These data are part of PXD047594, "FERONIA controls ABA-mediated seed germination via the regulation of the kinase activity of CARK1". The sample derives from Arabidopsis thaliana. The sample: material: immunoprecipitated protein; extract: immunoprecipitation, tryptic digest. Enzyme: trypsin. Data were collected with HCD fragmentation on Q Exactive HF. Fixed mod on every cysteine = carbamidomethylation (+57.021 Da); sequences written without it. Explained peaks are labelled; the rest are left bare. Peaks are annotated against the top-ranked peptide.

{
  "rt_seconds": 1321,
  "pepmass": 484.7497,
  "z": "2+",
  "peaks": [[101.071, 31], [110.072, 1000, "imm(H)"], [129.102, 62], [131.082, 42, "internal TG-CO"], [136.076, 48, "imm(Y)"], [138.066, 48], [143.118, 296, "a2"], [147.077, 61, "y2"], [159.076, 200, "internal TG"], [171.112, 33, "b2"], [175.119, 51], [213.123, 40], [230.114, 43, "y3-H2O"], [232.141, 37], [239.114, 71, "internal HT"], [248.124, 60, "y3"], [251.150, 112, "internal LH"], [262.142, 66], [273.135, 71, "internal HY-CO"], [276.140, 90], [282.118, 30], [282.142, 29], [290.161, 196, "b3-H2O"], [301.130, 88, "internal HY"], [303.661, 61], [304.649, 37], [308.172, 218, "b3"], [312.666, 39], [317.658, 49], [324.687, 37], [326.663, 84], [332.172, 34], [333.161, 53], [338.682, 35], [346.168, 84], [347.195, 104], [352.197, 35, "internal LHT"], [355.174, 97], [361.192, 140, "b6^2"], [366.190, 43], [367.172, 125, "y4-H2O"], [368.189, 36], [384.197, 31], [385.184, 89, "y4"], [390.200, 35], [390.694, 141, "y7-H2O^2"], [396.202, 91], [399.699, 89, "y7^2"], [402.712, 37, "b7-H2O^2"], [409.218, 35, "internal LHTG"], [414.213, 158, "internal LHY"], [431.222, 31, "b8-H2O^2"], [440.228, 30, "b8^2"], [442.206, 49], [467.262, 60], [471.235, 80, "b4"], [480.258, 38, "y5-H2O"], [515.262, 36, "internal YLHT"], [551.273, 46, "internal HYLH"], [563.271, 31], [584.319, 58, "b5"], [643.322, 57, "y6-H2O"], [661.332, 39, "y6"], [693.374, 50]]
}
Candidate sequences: {"GLHYLHTGA": 0.99}
PTMs: none | Formula: C44H65N13O12 | Matched intensity: 70% | Cleavages seen: 7 of 8 | Measured neutral mass: 967.485 Da | Order taken from the database: G1-L2